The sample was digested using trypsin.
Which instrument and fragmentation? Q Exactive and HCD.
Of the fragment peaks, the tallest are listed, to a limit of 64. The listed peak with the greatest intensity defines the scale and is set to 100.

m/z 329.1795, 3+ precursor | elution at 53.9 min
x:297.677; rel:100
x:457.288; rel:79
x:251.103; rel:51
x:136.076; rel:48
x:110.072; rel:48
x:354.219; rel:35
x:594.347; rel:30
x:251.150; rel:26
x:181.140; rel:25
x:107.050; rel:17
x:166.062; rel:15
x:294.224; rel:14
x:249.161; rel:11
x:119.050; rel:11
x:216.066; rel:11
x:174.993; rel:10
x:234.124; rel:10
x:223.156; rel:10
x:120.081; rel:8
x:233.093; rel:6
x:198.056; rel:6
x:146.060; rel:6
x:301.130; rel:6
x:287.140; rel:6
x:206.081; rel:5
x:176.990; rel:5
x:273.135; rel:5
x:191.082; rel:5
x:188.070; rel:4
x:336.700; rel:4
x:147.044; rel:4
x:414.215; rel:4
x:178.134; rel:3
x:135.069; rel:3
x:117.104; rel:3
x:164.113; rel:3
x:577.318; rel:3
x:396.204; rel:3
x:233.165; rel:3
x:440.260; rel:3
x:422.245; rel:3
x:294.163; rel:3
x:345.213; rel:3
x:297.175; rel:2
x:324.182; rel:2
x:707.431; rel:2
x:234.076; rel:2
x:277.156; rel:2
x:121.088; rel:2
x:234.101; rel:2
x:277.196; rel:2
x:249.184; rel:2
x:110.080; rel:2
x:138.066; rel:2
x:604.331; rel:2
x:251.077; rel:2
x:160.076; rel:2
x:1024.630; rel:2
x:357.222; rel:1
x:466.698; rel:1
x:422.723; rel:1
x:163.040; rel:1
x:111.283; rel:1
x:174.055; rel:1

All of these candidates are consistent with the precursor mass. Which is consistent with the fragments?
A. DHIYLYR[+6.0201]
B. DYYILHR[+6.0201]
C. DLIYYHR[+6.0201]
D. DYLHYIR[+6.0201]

Chosen: D (DYLHYIR[+6.0201]).

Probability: 99%
Peak annotations: y4++ = 297.677, y3+ = 457.288, a2+ = 251.103, imm(Y) = 136.076, imm(H) = 110.072, y5++ = 354.219, y4+ = 594.347, int LH = 251.150, y1+ = 181.140, y2+ = 294.224, int YL-CO = 249.161, int LH-CO = 223.156, int HY = 301.130, int HY-CO = 273.135, int YLH = 414.215, y1-NH3+ = 164.113, y4-NH3+ = 577.318, y3-NH3+ = 440.260, y5+ = 707.431, int YL = 277.156, y2-NH3+ = 277.196